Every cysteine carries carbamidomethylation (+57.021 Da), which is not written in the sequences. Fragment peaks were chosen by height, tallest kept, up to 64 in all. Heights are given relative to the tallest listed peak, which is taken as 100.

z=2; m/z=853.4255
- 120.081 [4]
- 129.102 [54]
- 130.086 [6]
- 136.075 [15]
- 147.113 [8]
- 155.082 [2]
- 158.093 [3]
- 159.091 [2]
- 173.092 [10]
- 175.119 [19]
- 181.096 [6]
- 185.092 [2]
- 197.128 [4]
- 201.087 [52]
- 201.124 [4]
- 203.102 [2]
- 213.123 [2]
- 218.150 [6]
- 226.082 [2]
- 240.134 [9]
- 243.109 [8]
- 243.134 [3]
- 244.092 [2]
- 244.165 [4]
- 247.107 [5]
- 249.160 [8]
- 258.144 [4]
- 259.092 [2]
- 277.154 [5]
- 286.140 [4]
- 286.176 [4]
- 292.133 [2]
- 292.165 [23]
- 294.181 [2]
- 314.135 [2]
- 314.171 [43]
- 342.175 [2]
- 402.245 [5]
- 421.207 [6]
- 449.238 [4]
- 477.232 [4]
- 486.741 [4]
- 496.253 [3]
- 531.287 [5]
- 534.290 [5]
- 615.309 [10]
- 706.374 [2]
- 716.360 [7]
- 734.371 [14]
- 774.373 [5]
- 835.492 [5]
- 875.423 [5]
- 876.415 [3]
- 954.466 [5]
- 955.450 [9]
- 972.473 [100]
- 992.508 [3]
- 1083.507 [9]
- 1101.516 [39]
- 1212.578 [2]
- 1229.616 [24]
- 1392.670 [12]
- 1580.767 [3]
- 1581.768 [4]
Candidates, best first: {"AELYKEPTNEELNR": 0.99}
Formula: C73H116N20O27
Calculated mass: 1704.8319 Da
Intensity explained: 76%
Bond coverage: 10 of 13
Protein match: Nucleolar protein 6 (NOL6, Q9H6R4)
Taxon: Homo sapiens
Stretches of unproven order: A1-E2, N9-E10, L12-N13
Identified fragments:
- 175.119: y1
- 402.245: y3
- 531.287: y4
- 774.373: y6
- 875.423: y7
- 972.473: y8
- 486.741: y8^2+
- 1101.516: y9
- 1229.616: y10
- 615.309: y10^2+
- 1392.670: y11
- 201.087: b2
- 314.171: b3
- 477.232: b4
- 734.371: b6
- 158.093: y1-NH3
- 954.466: y8-H2O
- 955.450: y8-NH3
- 1083.507: y9-H2O
- 1212.578: y10-NH3
- 716.360: b6-H2O
- 173.092: a2
- 286.176: a3
- 449.238: a4
- 706.374: a6
- 226.082: NE-H2O internal
- 240.134: KE-H2O internal
- 243.134: EL internal
- 244.092: NE internal
- 249.160: LY-CO internal
- 258.144: KE internal
- 259.092: EE internal
- 277.154: LY internal
- 292.165: YK internal
- 421.207: YKE internal
- 534.290: ELYK internal
- 136.075: imm Y

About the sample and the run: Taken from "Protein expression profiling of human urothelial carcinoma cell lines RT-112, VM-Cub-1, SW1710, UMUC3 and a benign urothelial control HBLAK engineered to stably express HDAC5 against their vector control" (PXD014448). Sample source (organism): Homo sapiens. Conditions of this sample: strain: VM-CUB-1; material: cultured cells; genotype: HDAC5 overexpression (lentiviral); health: urothelial carcinoma; medium: DMEM GlutaMAX with 10% fetal calf serum. Proteolytic enzyme: trypsin. Spectra were acquired by HCD fragmentation; the instrument was Q Exactive.